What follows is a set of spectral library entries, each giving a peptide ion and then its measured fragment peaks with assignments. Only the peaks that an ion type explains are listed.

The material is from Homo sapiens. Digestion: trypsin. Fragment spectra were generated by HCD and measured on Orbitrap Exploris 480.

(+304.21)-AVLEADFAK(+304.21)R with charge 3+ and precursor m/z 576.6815
120.081 23 immonium F
175.119 32 y1
305.214 12 tag ion
348.256 8 a1
376.251 24 b1
413.266 100 y4²⁺
475.319 26 b2
506.298 25 y6²⁺
588.403 21 b3
661.431 7 y3-NH3
676.895 9 y9²⁺
717.446 21 b4
777.457 8 b9²⁺
825.525 9 y4
903.509 49 b6
1011.588 12 y6
1140.630 13 y7
1253.716 18 y8
1352.785 10 y9
Confidence: 99%

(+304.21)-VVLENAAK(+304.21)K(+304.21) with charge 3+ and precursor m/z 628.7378
305.213 65 tag ion
376.286 32 a1
404.281 100 b1
451.317 99 y1
503.348 67 b2
570.370 30 y5²⁺
616.431 45 b3
623.062 28 precursor-NH3³⁺
691.433 37 y7²⁺
717.447 43 b8²⁺
740.966 71 y8²⁺
745.473 43 b4
883.616 25 y2
930.554 32 b6
Confidence: 99%